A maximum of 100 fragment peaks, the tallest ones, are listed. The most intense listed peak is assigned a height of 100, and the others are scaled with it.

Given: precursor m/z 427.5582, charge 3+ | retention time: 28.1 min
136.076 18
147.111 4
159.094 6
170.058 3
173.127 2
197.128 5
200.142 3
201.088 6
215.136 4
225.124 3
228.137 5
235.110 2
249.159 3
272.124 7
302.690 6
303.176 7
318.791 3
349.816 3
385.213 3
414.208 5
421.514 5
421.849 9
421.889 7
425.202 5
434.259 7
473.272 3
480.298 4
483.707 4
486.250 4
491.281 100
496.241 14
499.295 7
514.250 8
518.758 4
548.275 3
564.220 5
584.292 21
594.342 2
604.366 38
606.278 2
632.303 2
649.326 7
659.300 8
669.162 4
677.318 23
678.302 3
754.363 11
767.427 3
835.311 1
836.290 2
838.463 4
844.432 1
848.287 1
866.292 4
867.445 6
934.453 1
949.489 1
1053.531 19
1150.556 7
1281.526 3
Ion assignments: y1 = 147.111; y4 = 434.259; y5 = 491.281; y6 = 604.366; y6^2 = 302.690; y7 = 767.427; y8 = 838.463; b5 = 514.250; b6 = 677.318; b9 = 934.453; y5-H2O = 473.272; y9-H2O = 949.489; b2-H2O = 225.124; b4-H2O = 425.202; b5-H2O = 496.241; b6-H2O = 659.300; a2 = 215.136; p-NH3^3 = 421.889; internal-AE = 201.088; internal-AEA = 272.124; immonium Y = 136.076
Peptide matches:
#1 EIAEAYLGSTVK (confidence 0.90)
Modifications: none
Precursor error: -10.3 ppm
Matched intensity: 59%
Backbone bonds with an ion: 7 of 11
Neutral mass: 1279.653 Da
Residues the ladder does not order: E1-E4, T10-V11

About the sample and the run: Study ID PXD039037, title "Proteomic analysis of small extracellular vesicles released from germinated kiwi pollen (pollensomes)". The sample was prepared from Actinidia chinensis. The sample: material: extracellular vesicles from pollen; treatment: germinated pollen; medium: germination medium (10% sucrose, boric acid, calcium nitrate). The digestion used trypsin. The instrument used was TripleTOF 6600.